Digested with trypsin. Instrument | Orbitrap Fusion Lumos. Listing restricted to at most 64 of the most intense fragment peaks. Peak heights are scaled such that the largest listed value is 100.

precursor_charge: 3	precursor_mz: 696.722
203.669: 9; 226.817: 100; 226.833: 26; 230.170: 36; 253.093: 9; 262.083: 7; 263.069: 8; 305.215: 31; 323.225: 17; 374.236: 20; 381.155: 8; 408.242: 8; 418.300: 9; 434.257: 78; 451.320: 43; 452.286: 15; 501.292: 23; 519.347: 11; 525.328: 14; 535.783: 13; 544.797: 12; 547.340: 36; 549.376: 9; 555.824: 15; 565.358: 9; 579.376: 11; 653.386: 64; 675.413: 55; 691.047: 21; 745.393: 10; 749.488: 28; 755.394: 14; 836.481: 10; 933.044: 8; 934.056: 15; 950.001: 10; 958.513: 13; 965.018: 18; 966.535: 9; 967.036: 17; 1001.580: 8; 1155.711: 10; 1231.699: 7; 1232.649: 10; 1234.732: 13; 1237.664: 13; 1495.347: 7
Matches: {"(+304.21)-LFALHDHNEQQK(+304.21)": "99%"}
PTMs: a TMTpro tag on the N-terminus and a TMTpro tag on K12 | Matched intensity: 23% | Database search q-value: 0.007 | Neutral mass: 2087.144 Da | Residues the ladder does not order: F2-L4, H5-D6, H7-N8, E9-Q10
Matched peaks:
451.320: y1
579.376: y2
836.481: y4
418.300: b1
749.488: b4
1001.580: b6
501.292: b6^2
755.394: b10^2
535.783: y6-NH3^2
691.047: p-NH3^3
381.155: int(HNE)
305.215: whole tag